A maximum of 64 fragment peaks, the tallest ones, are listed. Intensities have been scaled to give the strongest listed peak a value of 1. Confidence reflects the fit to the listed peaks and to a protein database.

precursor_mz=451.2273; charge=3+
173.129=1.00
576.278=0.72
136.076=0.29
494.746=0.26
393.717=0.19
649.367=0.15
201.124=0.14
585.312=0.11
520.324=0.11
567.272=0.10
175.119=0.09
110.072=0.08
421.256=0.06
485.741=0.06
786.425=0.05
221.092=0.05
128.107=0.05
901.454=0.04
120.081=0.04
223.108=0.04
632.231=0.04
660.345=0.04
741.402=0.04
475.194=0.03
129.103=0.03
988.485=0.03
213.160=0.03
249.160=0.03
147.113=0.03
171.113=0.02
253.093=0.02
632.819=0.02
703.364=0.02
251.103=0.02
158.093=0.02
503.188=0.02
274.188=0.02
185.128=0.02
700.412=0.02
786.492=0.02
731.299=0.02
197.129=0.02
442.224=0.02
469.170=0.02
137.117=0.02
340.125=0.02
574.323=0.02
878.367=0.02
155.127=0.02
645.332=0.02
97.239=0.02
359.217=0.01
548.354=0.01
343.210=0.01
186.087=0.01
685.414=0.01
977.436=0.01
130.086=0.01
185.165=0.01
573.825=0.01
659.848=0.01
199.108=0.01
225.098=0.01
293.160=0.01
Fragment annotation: [(175.119, "y1"), (274.188, "y2"), (421.256, "y3"), (520.324, "y4"), (649.367, "y5"), (786.425, "y6"), (393.717, "y6(2+)"), (901.454, "y7"), (988.485, "y8"), (494.746, "y8(2+)"), (576.278, "y9(2+)"), (632.819, "y10(2+)"), (201.124, "b2"), (158.093, "y1-NH3"), (442.224, "y7-H2O(2+)"), (485.741, "y8-H2O(2+)"), (567.272, "y9-H2O(2+)"), (173.129, "a2"), (223.108, "int. YS-CO"), (225.098, "int. DH-CO"), (251.103, "int. YS"), (253.093, "int. DH"), (340.125, "int. SDH"), (469.170, "int. SDHE"), (503.188, "int. YSDH"), (110.072, "Imm-H"), (120.081, "Imm-F"), (136.076, "Imm-Y")]
Suggested sequence: SLYSDHEVFVR
Match confidence: 0.99
Other possibilities: none in contention
PTMs: none
Calculated monoisotopic mass: 1350.6568 Da
Precursor mass error: +2.4 ppm
Share of listed intensity explained: 81%
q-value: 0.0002
Protein's organism: Drosophila melanogaster
Residues whose order the peaks leave open: none

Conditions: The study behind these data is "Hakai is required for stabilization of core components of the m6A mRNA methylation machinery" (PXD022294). The sample analysed here came from Drosophila melanogaster. Sample details: strain: S2R+; material: cells; silac mix: Hakai knockdown (heavy) vs lacZ control knockdown (light), forward. The proteins were cleaved with trypsin. MS2 spectra: HCD, acquired on Q Exactive Plus.